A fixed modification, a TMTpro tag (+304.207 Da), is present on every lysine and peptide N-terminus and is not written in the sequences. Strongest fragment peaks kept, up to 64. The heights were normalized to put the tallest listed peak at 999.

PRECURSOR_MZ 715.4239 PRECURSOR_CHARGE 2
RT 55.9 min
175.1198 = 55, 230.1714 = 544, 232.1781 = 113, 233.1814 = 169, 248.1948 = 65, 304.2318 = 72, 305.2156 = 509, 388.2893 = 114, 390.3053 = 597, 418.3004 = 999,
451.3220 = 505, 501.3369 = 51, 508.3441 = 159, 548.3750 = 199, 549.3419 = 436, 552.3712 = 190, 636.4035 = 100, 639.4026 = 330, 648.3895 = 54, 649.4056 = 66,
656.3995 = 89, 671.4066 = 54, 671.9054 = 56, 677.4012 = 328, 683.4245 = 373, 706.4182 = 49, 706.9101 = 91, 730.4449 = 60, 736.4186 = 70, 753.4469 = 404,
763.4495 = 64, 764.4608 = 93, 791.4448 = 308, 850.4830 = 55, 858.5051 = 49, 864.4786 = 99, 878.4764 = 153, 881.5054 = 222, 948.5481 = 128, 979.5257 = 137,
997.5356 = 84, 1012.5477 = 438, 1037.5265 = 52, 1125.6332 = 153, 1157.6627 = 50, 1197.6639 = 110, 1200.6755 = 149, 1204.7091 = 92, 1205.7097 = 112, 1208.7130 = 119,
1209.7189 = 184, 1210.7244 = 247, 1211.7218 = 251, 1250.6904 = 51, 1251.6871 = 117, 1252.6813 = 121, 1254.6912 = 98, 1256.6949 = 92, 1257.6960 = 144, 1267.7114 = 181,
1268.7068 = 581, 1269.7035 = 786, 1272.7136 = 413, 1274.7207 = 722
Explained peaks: {"451.3220": "y1", "552.3712": "y2", "639.4026": "y3", "753.4469": "y4", "881.5054": "y5", "1012.5477": "y6", "418.3004": "b1", "549.3419": "b2", "677.4012": "b3", "791.4448": "b4", "878.4764": "b5", "979.5257": "b6", "736.4186": "y4-NH3", "864.4786": "y5-NH3", "390.3053": "a1", "649.4056": "a3", "763.4495": "a4", "850.4830": "a5", "706.4182": "parent-H2O++", "706.9101": "parent-NH3++", "305.2156": "tag ion"}
Peptide: LMQNSTK
P(correct): 99%
Modifications: only the fixed ones
Formula: C49[13C]14H110N12[15N]4O18S
Mass error: +5.4 ppm
Share of listed intensity explained: 45%
Bonds covered: 6 of 6
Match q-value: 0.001
From protein: Phospholipid-transporting ATPase IB (Atp8a2, P98200)
Protein positions: 255-261
Taxon: Mus musculus
Residues the ladder does not order: none

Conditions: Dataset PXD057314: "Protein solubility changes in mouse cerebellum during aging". This one is from Mus musculus. Sample details: run type: fraction series; material: cerebellum; fraction: 20. Enzyme used for proteolysis: trypsin. Instrument and fragmentation method: Orbitrap Exploris 480, HCD.